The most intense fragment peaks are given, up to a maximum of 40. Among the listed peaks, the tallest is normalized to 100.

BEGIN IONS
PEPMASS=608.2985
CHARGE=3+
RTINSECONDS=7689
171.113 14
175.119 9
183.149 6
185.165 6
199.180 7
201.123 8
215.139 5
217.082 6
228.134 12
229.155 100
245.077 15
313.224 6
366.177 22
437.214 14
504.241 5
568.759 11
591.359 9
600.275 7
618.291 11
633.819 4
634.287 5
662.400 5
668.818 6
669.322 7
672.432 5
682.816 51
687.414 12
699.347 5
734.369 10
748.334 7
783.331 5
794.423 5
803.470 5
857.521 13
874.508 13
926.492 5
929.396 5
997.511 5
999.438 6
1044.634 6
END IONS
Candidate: DIHAYVIGGHGDEMVPL (secure)
Modifications: none
Elemental formula: C81H123N21O25S
Theoretical neutral mass: 1821.8720 Da
Precursor mass error: +0.9 ppm
Share of listed intensity explained: 60%
Backbone bonds with an ion: 8 of 16
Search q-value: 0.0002
Stretches of unproven order: D1-H3, I7-D12, P16-L17
Explained peaks: internal IG 171.113, a2 201.123, internal DE-28 217.082, internal IGG 228.134, y2 229.155, internal DE 245.077, b3 366.177, b4 437.214, b5 600.275, b12^2+ 618.291, b13^2+ 682.816, b6 699.347, b14^2+ 748.334, b7-18 794.423

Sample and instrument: Taxon: Aquifex aeolicus. Protease for the digest: trypsin. MS/MS on Q Exactive, fragmentation by HCD.